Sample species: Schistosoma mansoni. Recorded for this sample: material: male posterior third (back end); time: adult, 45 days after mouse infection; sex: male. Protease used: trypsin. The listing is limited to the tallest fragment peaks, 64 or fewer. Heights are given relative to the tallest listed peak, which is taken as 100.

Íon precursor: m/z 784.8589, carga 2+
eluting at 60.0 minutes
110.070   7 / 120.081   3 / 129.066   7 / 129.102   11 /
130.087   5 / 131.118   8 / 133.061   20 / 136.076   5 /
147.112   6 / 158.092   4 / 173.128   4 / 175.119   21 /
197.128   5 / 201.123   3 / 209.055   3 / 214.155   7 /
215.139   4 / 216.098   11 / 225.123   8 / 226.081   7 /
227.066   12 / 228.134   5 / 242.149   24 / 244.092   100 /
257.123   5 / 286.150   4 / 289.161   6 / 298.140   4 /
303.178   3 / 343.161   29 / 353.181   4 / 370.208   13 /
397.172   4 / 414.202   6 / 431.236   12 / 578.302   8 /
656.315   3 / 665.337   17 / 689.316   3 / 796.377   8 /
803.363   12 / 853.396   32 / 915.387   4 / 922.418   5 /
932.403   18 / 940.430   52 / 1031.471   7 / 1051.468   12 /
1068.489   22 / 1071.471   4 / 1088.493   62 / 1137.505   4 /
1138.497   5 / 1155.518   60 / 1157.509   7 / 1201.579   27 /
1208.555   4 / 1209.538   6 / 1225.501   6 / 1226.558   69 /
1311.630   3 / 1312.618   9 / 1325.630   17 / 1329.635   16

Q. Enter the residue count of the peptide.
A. The peptide is 15 residues long.

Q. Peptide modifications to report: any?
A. Nope.

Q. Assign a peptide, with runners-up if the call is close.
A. DQVASQSGMSFGAQR
Assignment confidence: 99%

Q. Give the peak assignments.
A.
* 175.12 = y1+
* 303.18 = y2+
* 431.24 = y4+
* 578.30 = y5+
* 665.34 = y6+
* 796.38 = y7+
* 853.40 = y8+
* 940.43 = y9+
* 1068.49 = y10+
* 1155.52 = y11+
* 1226.56 = y12+
* 1325.63 = y13+
* 244.09 = b2+
* 343.16 = b3+
* 414.20 = b4+
* 158.09 = y1-NH3+
* 286.15 = y2-NH3+
* 922.42 = y9-H2O+
* 1051.47 = y10-NH3+
* 1137.51 = y11-H2O+
* 1208.56 = y12-H2O+
* 1209.54 = y12-NH3+
* 226.08 = b2-H2O+
* 227.07 = b2-NH3+
* 397.17 = b4-NH3+
* 216.10 = a2+
* 129.07 = internal GA
* 228.13 = internal QV
* 257.12 = internal GAQ
* 120.08 = imm(F)

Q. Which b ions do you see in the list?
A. b2, b3 and b4.